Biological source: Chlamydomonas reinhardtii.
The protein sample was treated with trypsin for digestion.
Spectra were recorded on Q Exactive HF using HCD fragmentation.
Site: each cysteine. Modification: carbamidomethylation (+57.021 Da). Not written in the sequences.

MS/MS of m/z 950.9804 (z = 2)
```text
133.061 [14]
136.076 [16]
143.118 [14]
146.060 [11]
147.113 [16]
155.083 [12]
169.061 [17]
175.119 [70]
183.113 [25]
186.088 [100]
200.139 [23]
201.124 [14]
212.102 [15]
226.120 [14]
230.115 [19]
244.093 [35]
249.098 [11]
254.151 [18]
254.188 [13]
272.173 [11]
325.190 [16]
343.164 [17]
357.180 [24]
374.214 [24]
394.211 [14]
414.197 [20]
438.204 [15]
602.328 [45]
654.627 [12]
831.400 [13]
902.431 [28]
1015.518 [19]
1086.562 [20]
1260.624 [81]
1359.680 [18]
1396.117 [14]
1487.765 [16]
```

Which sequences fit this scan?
{"ANLDQVSSALANDVEQAR": "very high, 99%"}

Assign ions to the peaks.
169.061 b2-NH3; 175.119 y1; 186.088 b2; 244.093 int. DQ; 343.164 int. NLD; 357.180 int. LDQ; 374.214 y3; 414.197 b4; 602.328 y5; 831.400 y7; 902.431 y8; 1015.518 y9; 1086.562 y10; 1260.624 y12; 1359.680 y13; 1487.765 y14

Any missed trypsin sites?
Zero.

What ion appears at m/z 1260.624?
What appears at m/z 1260.624 is y12, namely the last 12 residues (SSALANDVEQAR), charge 1+.